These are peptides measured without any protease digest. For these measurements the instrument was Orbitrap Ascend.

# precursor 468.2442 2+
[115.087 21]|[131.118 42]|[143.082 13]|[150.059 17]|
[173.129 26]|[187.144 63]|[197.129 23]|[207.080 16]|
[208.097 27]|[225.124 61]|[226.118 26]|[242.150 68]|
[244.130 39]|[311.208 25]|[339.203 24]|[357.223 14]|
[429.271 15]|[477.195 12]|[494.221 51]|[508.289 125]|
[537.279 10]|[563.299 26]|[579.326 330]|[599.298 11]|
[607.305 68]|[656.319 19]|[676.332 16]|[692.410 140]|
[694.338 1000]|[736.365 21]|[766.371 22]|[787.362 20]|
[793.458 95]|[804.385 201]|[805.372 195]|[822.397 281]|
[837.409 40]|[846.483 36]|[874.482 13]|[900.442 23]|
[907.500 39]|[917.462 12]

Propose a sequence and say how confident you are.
{"IQSIRMGM": "very strong"}

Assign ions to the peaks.
y1 150.059; y2 207.080; b2-17 225.124; b2 242.150; int(SIR) 357.223; y4-17 477.195; y4 494.221; y5 607.305; y6-18 676.332; y6 694.338; y7-18 804.385; y7-17 805.372; y7 822.397
Likely co-fragmented peptide: AATLAGRLY, charge 2, m/z 468.27; its peaks: b2 143.082; b3 244.130; y4 508.289; y5 579.326; y6 692.410; y7 793.458